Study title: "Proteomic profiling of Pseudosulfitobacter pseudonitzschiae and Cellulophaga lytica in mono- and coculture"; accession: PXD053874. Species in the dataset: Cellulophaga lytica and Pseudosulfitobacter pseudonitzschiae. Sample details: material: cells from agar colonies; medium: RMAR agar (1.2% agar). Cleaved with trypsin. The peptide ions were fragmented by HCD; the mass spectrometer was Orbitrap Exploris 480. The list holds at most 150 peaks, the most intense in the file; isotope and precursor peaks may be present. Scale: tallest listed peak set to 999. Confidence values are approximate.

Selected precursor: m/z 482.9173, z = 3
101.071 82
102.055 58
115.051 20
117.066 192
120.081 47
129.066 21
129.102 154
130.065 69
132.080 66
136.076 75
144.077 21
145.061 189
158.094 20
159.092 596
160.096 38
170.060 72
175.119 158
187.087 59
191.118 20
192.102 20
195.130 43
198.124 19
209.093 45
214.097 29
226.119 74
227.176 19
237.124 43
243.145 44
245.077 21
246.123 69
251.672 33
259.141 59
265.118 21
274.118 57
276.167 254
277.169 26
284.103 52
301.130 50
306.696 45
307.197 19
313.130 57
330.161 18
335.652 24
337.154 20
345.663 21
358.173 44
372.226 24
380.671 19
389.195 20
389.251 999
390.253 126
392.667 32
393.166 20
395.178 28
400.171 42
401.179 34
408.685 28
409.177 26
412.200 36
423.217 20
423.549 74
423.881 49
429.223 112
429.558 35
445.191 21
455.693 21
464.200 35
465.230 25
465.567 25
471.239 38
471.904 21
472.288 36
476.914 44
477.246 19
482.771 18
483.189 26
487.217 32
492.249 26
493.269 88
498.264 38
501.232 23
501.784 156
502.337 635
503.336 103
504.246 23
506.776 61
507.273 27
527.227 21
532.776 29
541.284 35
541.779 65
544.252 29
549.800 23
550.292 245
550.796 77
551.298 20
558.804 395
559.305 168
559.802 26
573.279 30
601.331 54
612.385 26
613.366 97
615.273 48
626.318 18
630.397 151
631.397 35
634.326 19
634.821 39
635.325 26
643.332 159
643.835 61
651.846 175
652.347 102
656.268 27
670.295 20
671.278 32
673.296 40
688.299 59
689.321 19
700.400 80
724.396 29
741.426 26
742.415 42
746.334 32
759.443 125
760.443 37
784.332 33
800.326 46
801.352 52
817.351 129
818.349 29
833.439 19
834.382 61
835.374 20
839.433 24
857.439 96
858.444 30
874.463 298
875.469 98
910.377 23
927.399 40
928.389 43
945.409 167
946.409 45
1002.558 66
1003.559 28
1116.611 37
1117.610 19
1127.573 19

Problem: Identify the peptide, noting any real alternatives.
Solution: GSWNKDEQILTR (near certain, 99%)

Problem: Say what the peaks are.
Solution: {"389.251": "y3", "502.337": "y4", "159.092": "imm W", "558.804": "y9^2", "874.463": "y7", "276.167": "y2", "550.292": "y9-NH3^2", "117.066": "a2", "145.061": "b2", "651.846": "y10^2", "559.305": "y9^2 isotope", "945.409": "b8", "643.332": "y10-NH3^2", "175.119": "y1", "501.784": "y8^2", "630.397": "y5", "817.351": "b7", "390.253": "y3 isotope", "759.443": "y6", "429.223": "y7-NH3^2", "503.336": "y4 isotope", "652.347": "y10^2 isotope", "875.469": "y7 isotope", "613.366": "y5-NH3", "857.439": "y7-NH3", "493.269": "y8-NH3^2", "101.071": "imm Q", "550.796": "y9-NH3^2 isotope", "246.123": "internal SW-CO", "1002.558": "y8", "643.835": "y10-NH3^2 isotope", "259.141": "y2-NH3", "688.299": "b6", "102.055": "imm E", "274.118": "internal SW", "313.130": "b3-H2O", "301.130": "internal WN", "800.326": "b7-NH3", "306.696": "y5-H2O^2", "946.409": "b8 isotope", "243.145": "internal NK", "358.173": "internal NKD", "476.914": "parent-H2O^3", "928.389": "b8-NH3", "195.130": "y3^2", "742.415": "y6-NH3", "400.171": "b7-H2O^2", "927.399": "b8-H2O", "160.096": "imm W isotope", "1116.611": "y9", "760.443": "y6 isotope", "464.200": "b8-H2O^2", "631.397": "y5 isotope", "251.672": "y4^2", "487.217": "internal NKDE", "671.278": "b6-NH3", "858.444": "y7-NH3 isotope", "573.279": "b5", "544.252": "internal WNKD", "818.349": "b7 isotope", "1003.559": "y8 isotope", "741.426": "y6-H2O", "559.802": "y9^2 2nd isotope", "277.169": "y2 isotope", "409.177": "b7^2", "612.385": "y5-H2O", "372.226": "y3-NH3", "335.652": "b6-H2O^2", "549.800": "y9-H2O^2", "501.232": "internal KDEQ", "245.077": "internal DE", "670.295": "b6-H2O", "551.298": "y9-NH3^2 2nd isotope", "158.094": "y1-NH3", "227.176": "internal IL", "477.246": "parent-H2O^3 isotope", "307.197": "y5-H2O^2 isotope", "1117.610": "y9 isotope"}

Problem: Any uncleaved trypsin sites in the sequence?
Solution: Number missed: 1, directly after K5.